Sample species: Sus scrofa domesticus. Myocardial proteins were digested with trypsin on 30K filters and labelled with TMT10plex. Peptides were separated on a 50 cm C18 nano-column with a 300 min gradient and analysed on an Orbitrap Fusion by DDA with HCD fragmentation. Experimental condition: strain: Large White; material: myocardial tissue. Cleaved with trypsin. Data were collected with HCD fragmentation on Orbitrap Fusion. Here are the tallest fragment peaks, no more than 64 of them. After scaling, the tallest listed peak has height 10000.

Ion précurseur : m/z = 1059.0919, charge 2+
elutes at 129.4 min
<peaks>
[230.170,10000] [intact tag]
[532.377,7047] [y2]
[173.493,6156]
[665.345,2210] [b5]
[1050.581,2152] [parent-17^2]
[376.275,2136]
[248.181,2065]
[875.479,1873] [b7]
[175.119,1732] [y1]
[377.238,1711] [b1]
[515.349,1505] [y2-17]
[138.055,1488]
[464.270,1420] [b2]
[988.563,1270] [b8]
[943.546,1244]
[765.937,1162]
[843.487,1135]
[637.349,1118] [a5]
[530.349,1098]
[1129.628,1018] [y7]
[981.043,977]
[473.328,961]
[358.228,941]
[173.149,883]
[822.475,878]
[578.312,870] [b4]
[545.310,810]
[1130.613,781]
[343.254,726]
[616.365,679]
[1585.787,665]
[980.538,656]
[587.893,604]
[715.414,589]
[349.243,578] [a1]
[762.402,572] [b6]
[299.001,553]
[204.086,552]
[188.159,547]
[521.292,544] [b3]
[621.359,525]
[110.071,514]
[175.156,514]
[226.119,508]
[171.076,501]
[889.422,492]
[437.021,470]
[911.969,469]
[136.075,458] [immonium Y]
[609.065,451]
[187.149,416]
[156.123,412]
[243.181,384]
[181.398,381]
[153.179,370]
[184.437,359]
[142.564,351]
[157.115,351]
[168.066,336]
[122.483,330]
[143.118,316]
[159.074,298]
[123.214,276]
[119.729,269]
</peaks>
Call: [+229.1629]-FSGGSPILGYYVDK[+229.1629]R
ID confidence: 50%
Next best: [+229.1629]-FSGGSPIIGYYVDK[+229.1629]R (confidence 50%)
These differ only by I and L, which have the same mass.
Observed mass: 2116.169 Da